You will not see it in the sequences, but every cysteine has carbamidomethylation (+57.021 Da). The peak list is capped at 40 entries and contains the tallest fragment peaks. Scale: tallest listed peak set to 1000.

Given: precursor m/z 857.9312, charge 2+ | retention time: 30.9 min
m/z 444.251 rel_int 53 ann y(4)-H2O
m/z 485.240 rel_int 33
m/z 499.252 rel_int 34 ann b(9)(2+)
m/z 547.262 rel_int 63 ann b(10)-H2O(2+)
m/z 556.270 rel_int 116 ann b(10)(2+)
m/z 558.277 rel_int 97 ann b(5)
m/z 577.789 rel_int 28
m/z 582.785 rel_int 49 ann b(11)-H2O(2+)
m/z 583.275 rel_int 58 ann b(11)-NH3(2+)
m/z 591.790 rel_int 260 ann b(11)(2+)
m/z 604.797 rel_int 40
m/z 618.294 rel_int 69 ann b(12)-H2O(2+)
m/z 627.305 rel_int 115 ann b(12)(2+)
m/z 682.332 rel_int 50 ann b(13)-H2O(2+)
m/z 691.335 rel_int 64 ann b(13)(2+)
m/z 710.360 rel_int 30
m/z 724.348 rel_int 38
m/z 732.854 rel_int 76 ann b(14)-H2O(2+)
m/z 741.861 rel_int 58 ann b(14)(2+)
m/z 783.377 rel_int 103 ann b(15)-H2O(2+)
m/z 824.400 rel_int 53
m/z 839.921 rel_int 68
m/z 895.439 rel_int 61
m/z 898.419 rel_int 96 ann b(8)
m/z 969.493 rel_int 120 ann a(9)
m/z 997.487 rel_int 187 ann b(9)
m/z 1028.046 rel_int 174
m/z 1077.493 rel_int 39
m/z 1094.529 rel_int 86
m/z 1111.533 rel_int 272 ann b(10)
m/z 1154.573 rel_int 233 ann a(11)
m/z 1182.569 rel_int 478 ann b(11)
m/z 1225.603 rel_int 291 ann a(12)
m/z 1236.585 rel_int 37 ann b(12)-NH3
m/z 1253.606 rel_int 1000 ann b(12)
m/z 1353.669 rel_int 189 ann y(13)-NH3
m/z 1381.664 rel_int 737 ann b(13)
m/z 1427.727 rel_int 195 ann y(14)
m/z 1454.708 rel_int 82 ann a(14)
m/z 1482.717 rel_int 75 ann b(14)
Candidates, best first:
* TWGGRPENVNAAQTTL, probability 99%
Mass error: +2.6 ppm | Cleavages seen: 9 of 15 | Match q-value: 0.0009 | Species: Arabidopsis thaliana | Specificity: one end was not made by the enzyme | Stretches of unproven order: T1-W2, G3-R5, P6-N8, T15-L16

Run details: Sample species: Arabidopsis thaliana. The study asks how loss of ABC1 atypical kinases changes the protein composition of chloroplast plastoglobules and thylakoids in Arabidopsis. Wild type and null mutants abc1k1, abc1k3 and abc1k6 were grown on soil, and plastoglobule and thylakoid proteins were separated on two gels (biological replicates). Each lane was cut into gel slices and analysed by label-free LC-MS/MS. Experimental condition: strain: Col-0; time: 2.5 weeks growth; medium: soil, 16 hour photoperiod. Proteins were subjected to digestion with trypsin. Which instrument? Q Exactive.